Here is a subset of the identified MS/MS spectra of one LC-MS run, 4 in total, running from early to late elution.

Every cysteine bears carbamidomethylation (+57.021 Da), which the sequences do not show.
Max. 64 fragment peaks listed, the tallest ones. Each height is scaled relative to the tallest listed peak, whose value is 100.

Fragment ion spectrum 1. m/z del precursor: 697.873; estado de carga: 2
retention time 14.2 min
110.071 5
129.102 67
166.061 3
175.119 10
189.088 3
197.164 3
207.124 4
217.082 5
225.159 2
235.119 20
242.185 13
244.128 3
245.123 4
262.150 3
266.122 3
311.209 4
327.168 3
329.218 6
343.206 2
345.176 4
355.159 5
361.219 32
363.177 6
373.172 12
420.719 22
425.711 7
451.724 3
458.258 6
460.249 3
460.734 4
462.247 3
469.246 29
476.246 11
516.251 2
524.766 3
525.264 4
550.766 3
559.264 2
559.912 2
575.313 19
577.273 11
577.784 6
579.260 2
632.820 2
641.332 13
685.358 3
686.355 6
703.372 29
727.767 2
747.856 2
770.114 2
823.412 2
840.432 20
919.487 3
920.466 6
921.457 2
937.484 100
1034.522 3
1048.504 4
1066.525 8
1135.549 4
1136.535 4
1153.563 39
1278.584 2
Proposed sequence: LKSEPHQVDVSR
Match confidence: confident
Peak assignments: y8+ = 937.484; y10+ = 1153.563; y3+ = 361.219; y6+ = 703.372; y8++ = 469.246; y7++ = 420.719; internal-PH = 235.119; y7+ = 840.432; y5+ = 575.313; b2+ = 242.185; y11++ = 641.332; y4+ = 476.246; internal-PHQVD = 577.273; y1+ = 175.119; y9+ = 1066.525; y8-NH3+ = 920.466; internal-PHQ = 363.177; b4+ = 458.258; b3+ = 329.218; immonium H = 110.071; internal-SE = 217.082; internal-KSE = 345.176; b3-H2O+ = 311.209; y10-NH3+ = 1136.535; y10-H2O+ = 1135.549; y9-H2O+ = 1048.504; y2-NH3+ = 245.123; internal-PH-CO = 207.124; y8-NH3++ = 460.734; y2+ = 262.150; internal-KSE-H2O = 327.168; internal-HQ = 266.122; b9+ = 1034.522; internal-SE-CO = 189.088; internal-PHQV = 462.247; y6-H2O+ = 685.358; b8++ = 460.249; b8+ = 919.487; y9-H2O++ = 524.766; y11-NH3++ = 632.820; b2-NH3+ = 225.159; y7-NH3+ = 823.412; y3-H2O+ = 343.206

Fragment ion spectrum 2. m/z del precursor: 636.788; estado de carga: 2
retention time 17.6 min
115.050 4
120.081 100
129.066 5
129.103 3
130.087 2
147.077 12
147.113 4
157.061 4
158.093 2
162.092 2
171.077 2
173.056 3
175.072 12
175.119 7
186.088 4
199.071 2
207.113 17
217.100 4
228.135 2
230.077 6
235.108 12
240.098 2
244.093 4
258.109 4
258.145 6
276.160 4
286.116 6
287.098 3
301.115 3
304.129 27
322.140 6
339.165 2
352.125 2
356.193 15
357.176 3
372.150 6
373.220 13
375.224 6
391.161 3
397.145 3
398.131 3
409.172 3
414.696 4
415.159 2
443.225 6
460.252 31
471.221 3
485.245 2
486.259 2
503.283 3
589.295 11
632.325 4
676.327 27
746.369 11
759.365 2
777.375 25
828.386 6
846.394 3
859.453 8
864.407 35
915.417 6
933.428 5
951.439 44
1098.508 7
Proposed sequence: SSFSSTSESPTR
Match confidence: confident
Peak assignments: immonium F = 120.081; y9+ = 951.439; y8+ = 864.407; y4+ = 460.252; y6+ = 676.327; b3-H2O+ = 304.129; y7+ = 777.375; internal-SF-CO = 207.113; y3-NH3+ = 356.193; y3+ = 373.220; internal-SF = 235.108; b2+ = 175.072; a2+ = 147.077; y5+ = 589.295; y10+ = 1098.508; y1+ = 175.119; b3+ = 322.140; y4-NH3+ = 443.225; y9-H2O+ = 933.428; b2-H2O+ = 157.061; b4-H2O+ = 391.161; y8-H2O+ = 846.394; b4+ = 409.172; y1-NH3+ = 158.093; y7-H2O+ = 759.365

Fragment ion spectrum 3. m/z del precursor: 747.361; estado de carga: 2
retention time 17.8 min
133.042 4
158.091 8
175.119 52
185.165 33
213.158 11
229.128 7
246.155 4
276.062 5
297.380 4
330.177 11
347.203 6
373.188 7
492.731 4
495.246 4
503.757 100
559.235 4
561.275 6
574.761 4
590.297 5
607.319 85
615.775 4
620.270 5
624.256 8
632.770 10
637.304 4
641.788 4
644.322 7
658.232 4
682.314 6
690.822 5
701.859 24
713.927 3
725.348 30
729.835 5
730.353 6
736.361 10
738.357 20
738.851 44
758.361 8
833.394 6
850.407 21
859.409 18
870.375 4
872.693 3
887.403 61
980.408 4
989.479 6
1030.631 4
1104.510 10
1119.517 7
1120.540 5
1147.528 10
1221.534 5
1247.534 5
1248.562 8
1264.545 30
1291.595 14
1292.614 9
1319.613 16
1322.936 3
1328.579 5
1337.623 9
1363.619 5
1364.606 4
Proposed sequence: IVCDRNEPYTAR
Match confidence: confident
Peak assignments: y8++ = 503.757; y5+ = 607.319; b7+ = 887.403; y1+ = 175.119; p-NH3++ = 738.851; a2+ = 185.165; y10-NH3+ = 1264.545; y7+ = 850.407; p-H2O++ = 738.357; a7+ = 859.409; b11+ = 1319.613; b2+ = 213.158; y3-NH3+ = 330.177; b9+ = 1147.528; y6+ = 736.361; y10-NH3++ = 632.770; y9-NH3+ = 1104.510; y1-NH3+ = 158.091; b10+ = 1248.562; b6+ = 758.361; b3+ = 373.188; b5+ = 644.322; y2-NH3+ = 229.128; y3+ = 347.203; y11-NH3++ = 682.314; y8-NH3+ = 989.479; y7-NH3+ = 833.394; y9++ = 561.275; y5-NH3+ = 590.297; y11-NH3+ = 1363.619; y11++ = 690.822; immonium C(cam) = 133.042; y2+ = 246.155; b10-H2O++ = 615.775; y8-NH3++ = 495.246; b7-NH3+ = 870.375; b8++ = 492.731

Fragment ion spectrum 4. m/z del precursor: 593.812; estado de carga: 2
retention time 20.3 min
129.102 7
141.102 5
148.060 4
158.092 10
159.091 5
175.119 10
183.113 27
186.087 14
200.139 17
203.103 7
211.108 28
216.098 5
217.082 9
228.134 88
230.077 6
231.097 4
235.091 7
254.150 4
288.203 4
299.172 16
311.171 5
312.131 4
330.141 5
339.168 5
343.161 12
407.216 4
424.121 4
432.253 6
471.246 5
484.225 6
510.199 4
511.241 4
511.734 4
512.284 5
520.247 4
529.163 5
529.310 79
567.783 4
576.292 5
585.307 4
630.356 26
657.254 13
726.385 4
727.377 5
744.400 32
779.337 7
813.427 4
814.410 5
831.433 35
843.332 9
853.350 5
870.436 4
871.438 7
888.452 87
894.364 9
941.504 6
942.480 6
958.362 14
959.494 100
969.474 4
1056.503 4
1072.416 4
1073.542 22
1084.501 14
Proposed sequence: INAGSNTPGSIR
Match confidence: confident
Peak assignments: y10+ = 959.494; b2+ = 228.134; y9+ = 888.452; y5+ = 529.310; y8+ = 831.433; y7+ = 744.400; b2-NH3+ = 211.108; y6+ = 630.356; y11+ = 1073.542; a2+ = 200.139; b3+ = 299.172; internal-NA = 186.087; internal-TPGS = 343.161; y1-NH3+ = 158.092; y1+ = 175.119; y4+ = 432.253; y8-NH3+ = 814.410; y10-H2O++ = 471.246; y5-NH3+ = 512.284; y7-NH3+ = 727.377; internal-NAGS = 330.141; internal-NT = 216.098; b4-NH3+ = 339.168; y9-H2O+ = 870.436; y8-H2O++ = 407.216; y11-NH3+ = 1056.503; y2+ = 288.203; y7-H2O+ = 726.385; y8-H2O+ = 813.427

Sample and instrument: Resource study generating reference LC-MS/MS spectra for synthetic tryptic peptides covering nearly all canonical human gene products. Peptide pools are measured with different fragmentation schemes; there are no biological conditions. Dissociation method: HCD. These are synthetic peptides, not a digest.